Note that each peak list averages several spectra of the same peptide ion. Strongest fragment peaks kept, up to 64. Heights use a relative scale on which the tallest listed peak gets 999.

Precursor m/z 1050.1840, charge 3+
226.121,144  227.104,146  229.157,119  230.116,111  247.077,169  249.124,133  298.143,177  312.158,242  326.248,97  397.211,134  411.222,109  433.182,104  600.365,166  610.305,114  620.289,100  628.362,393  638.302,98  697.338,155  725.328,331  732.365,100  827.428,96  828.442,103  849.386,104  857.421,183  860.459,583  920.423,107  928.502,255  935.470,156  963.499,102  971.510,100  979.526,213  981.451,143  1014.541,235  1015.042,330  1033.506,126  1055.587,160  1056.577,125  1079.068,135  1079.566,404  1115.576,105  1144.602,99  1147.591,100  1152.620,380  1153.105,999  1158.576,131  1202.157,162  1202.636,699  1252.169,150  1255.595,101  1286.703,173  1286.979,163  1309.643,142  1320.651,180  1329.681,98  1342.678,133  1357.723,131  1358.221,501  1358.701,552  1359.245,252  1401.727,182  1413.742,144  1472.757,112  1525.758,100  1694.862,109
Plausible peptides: {"Q[Gln->pyro-Glu]WIGFDKLANALQNAGESQSFPPYNIEK": 0.60, "something unlisted": 0.40}
Annotated peaks: {"b15++": 827.428, "y7": 860.459, "b8": 971.510, "y11": 1309.643}

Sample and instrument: The sample was sourced from Escherichia coli. Fragmentation was carried out by HCD.